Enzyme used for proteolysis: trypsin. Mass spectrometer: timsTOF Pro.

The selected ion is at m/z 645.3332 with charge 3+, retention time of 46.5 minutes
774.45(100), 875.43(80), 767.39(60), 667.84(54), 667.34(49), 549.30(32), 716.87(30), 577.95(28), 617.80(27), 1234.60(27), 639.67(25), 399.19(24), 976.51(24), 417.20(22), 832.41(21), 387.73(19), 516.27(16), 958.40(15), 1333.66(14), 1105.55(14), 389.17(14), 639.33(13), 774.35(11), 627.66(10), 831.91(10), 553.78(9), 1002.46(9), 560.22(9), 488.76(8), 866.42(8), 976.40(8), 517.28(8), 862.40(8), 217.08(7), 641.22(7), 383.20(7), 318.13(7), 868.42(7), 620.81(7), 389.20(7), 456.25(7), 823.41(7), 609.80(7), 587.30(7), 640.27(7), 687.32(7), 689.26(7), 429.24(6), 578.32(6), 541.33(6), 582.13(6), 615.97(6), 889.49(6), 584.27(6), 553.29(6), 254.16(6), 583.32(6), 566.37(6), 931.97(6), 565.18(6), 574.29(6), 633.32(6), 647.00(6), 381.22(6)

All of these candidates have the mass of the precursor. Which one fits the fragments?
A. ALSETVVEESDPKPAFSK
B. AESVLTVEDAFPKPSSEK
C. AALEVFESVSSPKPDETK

A, peptide ALSETVVEESDPKPAFSK. Match counts for b and y ions: 18 for A, 7 for B and 1 for C.

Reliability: high
Labelled peaks: SET internal (318.13), y3 (381.22), b4-H2O (383.20), y7++ (387.73), SETV internal (417.20), ETVV internal (429.24), y9++ (488.76), y5 (549.30), y10++ (553.29), b6-H2O (583.32), y11++ (617.80), p-H2O+++ (639.33), p-NH3+++ (639.67), y12++ (667.34), y12++ isotope (667.84), y13++ (716.87), y14++ (767.39), y7 (774.45), y15-NH3++ (823.41), y15++ (831.91), y16-H2O++ (866.42), y16++ (875.43), y8 (889.49), y17++ (931.97), y9 (976.51), y10 (1105.55), y11 (1234.60), y12 (1333.66)